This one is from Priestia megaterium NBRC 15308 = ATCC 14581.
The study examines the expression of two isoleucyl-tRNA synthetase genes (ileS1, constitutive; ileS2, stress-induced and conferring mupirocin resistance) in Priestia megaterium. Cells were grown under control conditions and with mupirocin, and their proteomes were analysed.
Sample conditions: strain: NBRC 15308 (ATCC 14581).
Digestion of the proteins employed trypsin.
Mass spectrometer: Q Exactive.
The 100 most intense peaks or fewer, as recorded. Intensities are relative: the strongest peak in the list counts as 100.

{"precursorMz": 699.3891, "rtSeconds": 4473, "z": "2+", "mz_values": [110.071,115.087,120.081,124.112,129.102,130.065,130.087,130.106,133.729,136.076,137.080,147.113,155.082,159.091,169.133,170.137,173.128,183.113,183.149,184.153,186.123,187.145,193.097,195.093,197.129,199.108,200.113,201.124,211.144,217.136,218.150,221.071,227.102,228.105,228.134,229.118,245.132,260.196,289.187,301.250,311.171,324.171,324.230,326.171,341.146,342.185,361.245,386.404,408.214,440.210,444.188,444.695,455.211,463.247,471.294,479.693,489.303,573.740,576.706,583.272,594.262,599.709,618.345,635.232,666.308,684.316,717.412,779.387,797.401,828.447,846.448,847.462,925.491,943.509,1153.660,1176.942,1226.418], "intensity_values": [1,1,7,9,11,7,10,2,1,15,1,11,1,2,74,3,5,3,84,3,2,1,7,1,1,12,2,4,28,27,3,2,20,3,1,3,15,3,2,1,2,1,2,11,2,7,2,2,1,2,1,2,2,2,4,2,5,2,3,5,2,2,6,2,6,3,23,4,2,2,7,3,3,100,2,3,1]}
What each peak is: y1 (147.113), y2 (260.196), y3 (361.245), y4 (489.303), y5 (618.345), y6 (717.412), y8 (943.509), b2 (245.132), b3 (342.185), y1-H2O (129.102), y1-NH3 (130.087), y4-H2O (471.294), y7-H2O (828.447), y8-H2O (925.491), b3-H2O (324.171), a2 (217.136), PEV internal (326.171), PEVE internal (455.211), PEVEQ internal (583.272), PEVEQT internal (684.316), y1-H2O isotope (130.106)
Likeliest peptide: LMPLPEVEQTIK
Confidence: 0.99
Alternative assignments: none found
Formula: C63H108N14O19S; Monoisotopic mass: 1396.7636 Da; Mass error: +0.0 ppm; Share of listed intensity explained: 41%; Bonds covered: 9 of 11; Protein match: Endonuclease MutS2 (mutS2, A0A0B6AIR3); Location: 127-138; Taxon: Priestia megaterium; Neutral mass: 1396.764 Da